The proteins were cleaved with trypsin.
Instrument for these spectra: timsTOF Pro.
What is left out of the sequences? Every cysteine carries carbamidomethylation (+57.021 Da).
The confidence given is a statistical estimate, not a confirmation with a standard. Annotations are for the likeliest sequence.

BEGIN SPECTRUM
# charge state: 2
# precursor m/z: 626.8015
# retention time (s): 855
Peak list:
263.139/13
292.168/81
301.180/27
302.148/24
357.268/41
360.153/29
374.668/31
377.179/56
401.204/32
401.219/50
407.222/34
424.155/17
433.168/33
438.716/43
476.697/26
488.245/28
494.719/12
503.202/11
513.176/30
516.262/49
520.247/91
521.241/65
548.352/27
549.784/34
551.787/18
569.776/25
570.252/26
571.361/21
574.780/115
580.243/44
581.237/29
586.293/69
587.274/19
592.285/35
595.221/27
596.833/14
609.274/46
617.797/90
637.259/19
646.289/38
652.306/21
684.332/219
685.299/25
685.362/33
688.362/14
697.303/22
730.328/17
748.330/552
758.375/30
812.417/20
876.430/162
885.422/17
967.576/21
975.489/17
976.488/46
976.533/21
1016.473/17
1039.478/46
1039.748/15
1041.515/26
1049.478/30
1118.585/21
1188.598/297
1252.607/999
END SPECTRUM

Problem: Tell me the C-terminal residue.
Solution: The residue is arginine (R).

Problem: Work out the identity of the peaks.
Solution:
360.153,b3-NH3
374.668,y6++
377.179,b3
438.716,y7++
488.245,b4-NH3
520.247,y8++
569.776,y9++
580.243,y4
587.274,y5-CH4SO
617.797,precursor-H2O++
684.332,y6-CH4SO
730.328,y6-H2O
748.330,y6
876.430,y7
975.489,y8-CH4SO
1039.478,y8

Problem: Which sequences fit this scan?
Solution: NVYKPAEM(+15.99)ER (almost certain)

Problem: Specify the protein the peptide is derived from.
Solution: UDP-glucose 6-dehydrogenase (CCNA_02464, A0A0H3C951), residues 415 to 424.

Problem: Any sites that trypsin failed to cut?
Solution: No, none.